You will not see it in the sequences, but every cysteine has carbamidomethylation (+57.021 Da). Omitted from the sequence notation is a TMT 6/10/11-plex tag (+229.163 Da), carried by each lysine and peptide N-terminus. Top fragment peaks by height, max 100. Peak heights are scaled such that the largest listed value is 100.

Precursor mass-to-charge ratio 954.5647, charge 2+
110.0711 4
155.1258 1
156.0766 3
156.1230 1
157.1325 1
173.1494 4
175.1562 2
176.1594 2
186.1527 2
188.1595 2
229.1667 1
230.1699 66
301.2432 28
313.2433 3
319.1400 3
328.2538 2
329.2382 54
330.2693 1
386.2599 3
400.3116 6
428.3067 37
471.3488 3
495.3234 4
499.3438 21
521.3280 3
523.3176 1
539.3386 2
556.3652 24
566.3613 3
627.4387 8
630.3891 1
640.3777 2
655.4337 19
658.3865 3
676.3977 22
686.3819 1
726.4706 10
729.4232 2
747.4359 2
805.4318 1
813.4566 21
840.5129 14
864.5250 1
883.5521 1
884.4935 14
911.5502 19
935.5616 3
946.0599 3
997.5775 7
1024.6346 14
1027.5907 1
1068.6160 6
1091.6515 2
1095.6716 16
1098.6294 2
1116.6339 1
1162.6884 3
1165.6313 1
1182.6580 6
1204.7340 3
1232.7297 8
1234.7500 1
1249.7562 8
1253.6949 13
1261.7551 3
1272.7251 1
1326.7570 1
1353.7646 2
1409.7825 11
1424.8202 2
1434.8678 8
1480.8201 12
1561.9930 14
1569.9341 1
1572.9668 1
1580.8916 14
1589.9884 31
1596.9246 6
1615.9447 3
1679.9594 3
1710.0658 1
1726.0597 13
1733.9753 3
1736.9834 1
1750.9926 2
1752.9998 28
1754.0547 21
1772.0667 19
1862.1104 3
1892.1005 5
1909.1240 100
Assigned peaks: {"y1": 156.0766, "y2": 319.1400, "y3": 676.3977, "y4": 813.4566, "y5": 884.4935, "y6": 997.5775, "y7": 1068.6160, "y8": 1182.6580, "y9": 1253.6949, "y11": 1409.7825, "y12": 1480.8201, "b1": 329.2382, "b2": 428.3067, "b3": 499.3438, "b4": 556.3652, "b5": 655.4337, "b6": 726.4706, "b7": 840.5129, "b8": 911.5502, "b9": 1024.6346, "b10": 1095.6716, "b11": 1232.7297, "b12": 1589.9884, "y3-H2O": 658.3865, "y8-NH3": 1165.6313, "b12-NH3": 1572.9668, "a1": 301.2432, "a2": 400.3116, "a3": 471.3488, "a5": 627.4387, "a8": 883.5521, "a11": 1204.7340, "a12": 1561.9930, "HK internal": 495.3234, "KY internal": 521.3280, "AHK internal": 566.3613, "AHKY internal": 729.4232, "imm H": 110.0711, "cleaved tag": 230.1699}
Proposed sequence: VVAGVANALAHKYH
Confidence: 99%
Runners-up: none
Mods: only the fixed ones | Formula: C82[13C]8H144N22[15N]2O21 | Calculated mass: 1907.1147 Da | Error: +0.1 ppm | Matched intensity: 64% | Bond coverage: 13 of 13 | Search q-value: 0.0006 | Residues the ladder does not order: none

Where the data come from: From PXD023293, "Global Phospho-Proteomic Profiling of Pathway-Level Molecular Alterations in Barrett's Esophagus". Sample species: Homo sapiens. Peptides were produced with trypsin as the protease. Instrument used: Q Exactive HF-X. These are deconvoluted peaks, so an ion of higher charge, the precursor included, can appear at its 1+ m/z.